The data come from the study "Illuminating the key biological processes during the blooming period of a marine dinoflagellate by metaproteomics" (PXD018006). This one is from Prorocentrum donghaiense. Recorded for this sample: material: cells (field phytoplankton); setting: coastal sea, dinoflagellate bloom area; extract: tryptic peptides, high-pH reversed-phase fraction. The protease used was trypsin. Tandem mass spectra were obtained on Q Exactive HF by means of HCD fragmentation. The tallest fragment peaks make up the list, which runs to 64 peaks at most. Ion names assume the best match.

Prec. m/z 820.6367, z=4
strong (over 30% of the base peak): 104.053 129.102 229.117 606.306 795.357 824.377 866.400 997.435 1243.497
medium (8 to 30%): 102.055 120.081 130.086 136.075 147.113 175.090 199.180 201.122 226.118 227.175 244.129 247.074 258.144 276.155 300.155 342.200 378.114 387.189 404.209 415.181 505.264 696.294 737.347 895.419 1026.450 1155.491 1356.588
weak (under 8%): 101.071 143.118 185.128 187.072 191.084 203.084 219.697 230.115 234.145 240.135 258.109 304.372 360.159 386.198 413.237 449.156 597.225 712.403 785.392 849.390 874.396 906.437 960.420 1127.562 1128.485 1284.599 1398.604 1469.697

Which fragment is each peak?
104.05 (immonium M); 866.40 (b9); 606.31 (y5); 129.10 (y1-H2O); 824.38 (y7); 997.44 (b10); 795.36 (b8); 1243.50 (b12); 229.12 (internal DL); 895.42 (y8); 696.29 (b7); 201.12 (internal DL-CO); 505.26 (y4); 147.11 (y1); 737.35 (y6); 1026.45 (y9); 378.11 (internal MMD); 199.18 (internal LL-CO); 258.14 (y2-H2O); 300.16 (internal IAD); 247.07 (internal MD); 244.13 (y4-H2O^2); 1155.49 (y10); 227.18 (internal LL); 1356.59 (b13); 342.20 (internal DLL); 276.16 (y2); 130.09 (y1-NH3); 415.18 (internal ADLD); 404.21 (y3); 102.06 (immonium E); 387.19 (y3-NH3); 175.09 (internal AM-CO); 413.24 (internal LIAD); 360.16 (internal MDL); 185.13 (internal IA); 1398.60 (y12); 187.07 (internal AD); 101.07 (immonium Q); 230.12 (internal TQ); 597.23 (b6); 258.11 (internal QE); 1469.70 (b14); 1128.49 (b11); 849.39 (y15^2); 203.08 (internal AM); 386.20 (y3-H2O)

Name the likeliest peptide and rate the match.
SEEHGGVVAMMDLLIADLDKEMASMTTQEK
Reliability: 99%
Competing matches: none in contention

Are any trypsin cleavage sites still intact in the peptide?
The missed-cleavage count is 1, with no cut after K20.

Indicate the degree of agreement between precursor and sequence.
The theoretical m/z is 820.6367, which gives an error of -0.1 ppm.